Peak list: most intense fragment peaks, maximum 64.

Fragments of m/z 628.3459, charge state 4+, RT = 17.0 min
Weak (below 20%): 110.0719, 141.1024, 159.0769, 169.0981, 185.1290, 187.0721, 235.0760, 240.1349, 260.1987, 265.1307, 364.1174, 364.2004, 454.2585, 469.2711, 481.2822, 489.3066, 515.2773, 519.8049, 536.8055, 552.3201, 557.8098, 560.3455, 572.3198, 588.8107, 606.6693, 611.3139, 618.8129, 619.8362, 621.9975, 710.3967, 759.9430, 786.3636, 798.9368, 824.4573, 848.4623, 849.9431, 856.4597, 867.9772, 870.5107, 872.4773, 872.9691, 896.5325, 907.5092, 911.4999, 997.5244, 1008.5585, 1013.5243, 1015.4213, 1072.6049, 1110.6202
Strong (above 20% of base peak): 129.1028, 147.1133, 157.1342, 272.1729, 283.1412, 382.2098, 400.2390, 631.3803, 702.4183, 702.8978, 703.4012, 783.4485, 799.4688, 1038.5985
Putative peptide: D(-18.01)GKVVASKFDTVDKPAAPAAATQLK
Assignment confidence: 0.85
Monoisotopic mass: 2509.3540 Da | Matched intensity: 45% | Backbone bonds with an ion: 16 of 24 | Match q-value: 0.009 | Source protein: S-layer protein (slp, Q6M088) | Organism: Methanococcus maripaludis | Neutral mass: 2509.354 Da | Stretches of unproven order: D1-K3, S7-K8, T11-K14, P15-A16, T22-Q23
Identified fragments:
ion	m/z
y1-H2O	129.1028
y1	147.1133
internal-PAA	240.1349
y2	260.1987
b3-H2O	265.1307
b3	283.1412
b4-H2O	364.2004
b4	382.2098
y8 2+	400.2390
b5	481.2822
y4	489.3066
b10 2+	515.2773
y11 2+	519.8049
b6	552.3201
y5	560.3455
y6	631.3803
y7	702.4183
y21 3+	710.3967
y16 2+	798.9368
y8	799.4688
b17 2+	856.4597
y9	870.5107
y17 2+	872.4773
y11	1038.5985

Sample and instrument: Organisms in this study: Nitratidesulfovibrio vulgaris str. Hildenborough and Methanococcus maripaludis S2. The protease here was trypsin. The mass spectrometer used was Orbitrap Exploris 480, with HCD as the fragmentation method.